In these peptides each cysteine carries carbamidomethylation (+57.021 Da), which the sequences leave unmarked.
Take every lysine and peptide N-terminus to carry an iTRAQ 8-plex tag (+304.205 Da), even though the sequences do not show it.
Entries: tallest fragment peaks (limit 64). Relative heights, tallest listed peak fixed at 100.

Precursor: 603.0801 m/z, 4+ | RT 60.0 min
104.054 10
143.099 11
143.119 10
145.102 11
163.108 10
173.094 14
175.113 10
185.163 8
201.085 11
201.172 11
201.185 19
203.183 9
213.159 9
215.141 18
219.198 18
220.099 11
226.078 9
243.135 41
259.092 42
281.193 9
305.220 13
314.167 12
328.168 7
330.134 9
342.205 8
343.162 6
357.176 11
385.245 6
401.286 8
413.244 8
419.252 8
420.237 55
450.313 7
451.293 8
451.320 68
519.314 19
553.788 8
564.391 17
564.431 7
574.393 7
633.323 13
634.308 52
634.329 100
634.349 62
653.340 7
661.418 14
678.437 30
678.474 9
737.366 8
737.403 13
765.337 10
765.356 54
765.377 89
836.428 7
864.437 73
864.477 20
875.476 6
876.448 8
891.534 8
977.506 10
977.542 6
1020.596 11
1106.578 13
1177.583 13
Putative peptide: DVDMVIEAVIENVNLK
Confidence: 99%
Formula: C92[13C]14H181N25[15N]2O33S
Error: -22.1 ppm
Cleavages seen: 10 of 15
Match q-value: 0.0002
Stretches of unproven order: A8-I10, E11-V13, N14-L15
Annotation: 634.329 -> b3, 765.377 -> b4, 864.437 -> b5, 451.320 -> y1, 420.237 -> b1, 678.437 -> y3, 519.314 -> b2, 661.418 -> y3-NH3, 1106.578 -> b7, 1020.596 -> y6, 357.176 -> internal IEN, 104.054 -> imm. M, 343.162 -> internal ENV, 977.542 -> b6

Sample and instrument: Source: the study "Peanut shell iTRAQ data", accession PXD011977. Derived from Arachis hypogaea. Recorded for this sample: run type: fraction series; material: shell; extract: high-pH reversed-phase peptide fraction; itraq channels: mixed treatment conditions. The peptides result from digestion with trypsin. Analysis was carried out on TripleTOF 5600.